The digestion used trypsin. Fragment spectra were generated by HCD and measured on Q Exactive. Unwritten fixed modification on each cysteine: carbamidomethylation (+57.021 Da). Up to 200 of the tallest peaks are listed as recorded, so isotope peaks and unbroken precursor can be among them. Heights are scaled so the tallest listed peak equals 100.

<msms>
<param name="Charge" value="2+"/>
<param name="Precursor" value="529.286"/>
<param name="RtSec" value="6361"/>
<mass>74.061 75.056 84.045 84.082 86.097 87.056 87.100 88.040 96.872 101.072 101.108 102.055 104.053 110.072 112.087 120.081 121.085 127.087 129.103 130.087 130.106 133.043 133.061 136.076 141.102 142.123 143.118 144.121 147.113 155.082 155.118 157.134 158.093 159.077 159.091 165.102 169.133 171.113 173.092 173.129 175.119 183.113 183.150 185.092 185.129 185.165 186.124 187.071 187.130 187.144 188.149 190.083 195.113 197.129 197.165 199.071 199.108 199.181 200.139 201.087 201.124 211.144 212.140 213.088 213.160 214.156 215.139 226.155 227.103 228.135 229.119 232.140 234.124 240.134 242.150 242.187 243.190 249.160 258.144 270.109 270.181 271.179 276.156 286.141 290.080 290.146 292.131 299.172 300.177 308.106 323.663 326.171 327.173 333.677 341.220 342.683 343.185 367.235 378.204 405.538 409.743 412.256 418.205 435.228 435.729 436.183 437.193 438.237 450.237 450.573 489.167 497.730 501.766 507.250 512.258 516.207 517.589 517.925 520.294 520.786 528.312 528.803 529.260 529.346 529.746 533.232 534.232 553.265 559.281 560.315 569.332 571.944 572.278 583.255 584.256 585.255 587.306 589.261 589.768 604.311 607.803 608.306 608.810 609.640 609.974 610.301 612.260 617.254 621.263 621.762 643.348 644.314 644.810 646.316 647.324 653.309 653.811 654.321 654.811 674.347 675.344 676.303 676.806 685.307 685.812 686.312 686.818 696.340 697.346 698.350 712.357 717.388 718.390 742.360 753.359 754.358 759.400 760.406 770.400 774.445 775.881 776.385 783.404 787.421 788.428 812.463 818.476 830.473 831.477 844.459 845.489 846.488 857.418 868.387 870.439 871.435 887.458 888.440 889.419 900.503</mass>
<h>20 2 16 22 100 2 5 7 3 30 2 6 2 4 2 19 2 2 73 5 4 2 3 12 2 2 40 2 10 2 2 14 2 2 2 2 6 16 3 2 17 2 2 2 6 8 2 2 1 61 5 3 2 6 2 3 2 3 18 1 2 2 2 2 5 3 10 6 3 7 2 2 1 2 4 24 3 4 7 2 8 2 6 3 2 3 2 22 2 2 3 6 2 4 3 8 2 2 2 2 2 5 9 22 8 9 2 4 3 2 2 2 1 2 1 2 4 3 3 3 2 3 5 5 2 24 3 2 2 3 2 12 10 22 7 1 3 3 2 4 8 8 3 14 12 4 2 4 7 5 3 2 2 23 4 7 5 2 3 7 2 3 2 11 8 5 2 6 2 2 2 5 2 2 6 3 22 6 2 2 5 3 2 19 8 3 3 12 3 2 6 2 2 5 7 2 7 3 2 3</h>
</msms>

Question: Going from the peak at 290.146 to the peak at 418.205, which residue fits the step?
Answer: The gap amounts to 128.059; the matching residue is glutamine (Q) at residue mass 128.059.

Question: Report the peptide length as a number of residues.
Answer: Residue count: 9.

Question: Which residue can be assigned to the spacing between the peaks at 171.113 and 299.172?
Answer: The gap is 128.059, which matches glutamine (Q), residue mass 128.059.

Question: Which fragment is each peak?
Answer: y1+ at 175.119, y2+ at 290.146, y3+ at 418.205, y4+ at 533.232, y5+ at 646.316, y5++ at 323.663, y6+ at 759.400, y7+ at 887.458, b2+ at 171.113, b3+ at 299.172, b4+ at 412.256, y1-NH3+ at 158.093, y4-NH3+ at 516.207, y7-NH3+ at 870.439, y7-H2O++ at 435.228, a2+ at 143.118, a3+ at 271.179, imm Q-NH3 at 84.045, imm L/I at 86.097, imm D at 88.040, imm Q at 101.072, imm R-NH3 at 112.087, imm L/I iso1 at 87.100, a2+ iso1 at 144.121, b3+ iso1 at 300.177, y7-H2O++ iso1 at 435.729, y4+ iso1 at 534.232, y5+ iso1 at 647.324, y6+ iso1 at 760.406, y7-NH3+ iso1 at 871.435

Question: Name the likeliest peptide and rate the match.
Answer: GIQLIDQDR
Probability correct: 99%
Next best: none in contention
Another precursor seems to contribute: TLKPEM[Oxidation]DGLFCEK/3 at m/z 528.59, with y1+ at 147.113, b2+ at 215.139, y2+ at 276.156, y3+ at 436.183, b5+ at 569.332, y4+ at 583.255, y5+ at 696.340, y6+ at 753.359, y7+ at 868.387